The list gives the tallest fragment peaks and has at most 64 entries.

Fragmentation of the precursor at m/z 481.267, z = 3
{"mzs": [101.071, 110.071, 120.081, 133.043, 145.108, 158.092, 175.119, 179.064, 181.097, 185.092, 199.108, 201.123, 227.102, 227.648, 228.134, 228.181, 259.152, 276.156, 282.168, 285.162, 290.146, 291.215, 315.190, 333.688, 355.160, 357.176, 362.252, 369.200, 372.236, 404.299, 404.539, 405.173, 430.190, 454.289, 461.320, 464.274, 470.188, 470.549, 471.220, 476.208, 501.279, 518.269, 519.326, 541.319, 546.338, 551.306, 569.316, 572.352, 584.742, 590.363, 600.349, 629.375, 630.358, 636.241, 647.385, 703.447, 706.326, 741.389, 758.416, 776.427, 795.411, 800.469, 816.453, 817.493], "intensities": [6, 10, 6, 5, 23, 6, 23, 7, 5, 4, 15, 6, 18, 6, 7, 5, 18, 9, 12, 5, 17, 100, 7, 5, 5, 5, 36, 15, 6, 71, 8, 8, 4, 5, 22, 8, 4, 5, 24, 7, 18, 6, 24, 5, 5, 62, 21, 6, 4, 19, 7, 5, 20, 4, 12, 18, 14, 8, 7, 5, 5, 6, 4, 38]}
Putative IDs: {"(+144.10)-HSLSPEQDIK(+144.10)": 0.99}
PTMs: an iTRAQ 4-plex tag on the N-terminus and an iTRAQ 4-plex tag on K10
Molecular formula: C57[13C]6H104N16[15N]2O20
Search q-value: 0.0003
Explained peaks: 101.071 is Q immonium, 110.071 is H immonium, 145.108 is tag ion, 185.092 is int SP, 199.108 is int PE-CO, 201.123 is int SL, 227.102 is int PE, 276.156 is b4-H2O 2+, 282.168 is b1, 285.162 is b4 2+, 291.215 is y1, 315.190 is y4-H2O 2+, 333.688 is b5 2+, 355.160 is int PEQ, 357.176 is int QDI, 369.200 is b2, 404.299 is y2, 454.289 is a3, 464.274 is b3-H2O, 470.188 is int PEQD, 519.326 is y3, 541.319 is a4, 551.306 is b4-H2O, 569.316 is b4, 629.375 is y4-H2O, 630.358 is y4-NH3, 647.385 is y4, 758.416 is y5-H2O, 776.427 is y5, 795.411 is b6

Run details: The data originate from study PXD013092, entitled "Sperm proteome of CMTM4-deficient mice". Sample organism: Mus musculus. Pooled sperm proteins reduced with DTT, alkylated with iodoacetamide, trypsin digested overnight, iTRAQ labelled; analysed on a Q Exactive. Sample details: material: sperm; itraq mix: Cmtm4 knockout and wild type. Proteins were cut into peptides with trypsin. Spectrometer: Q Exactive.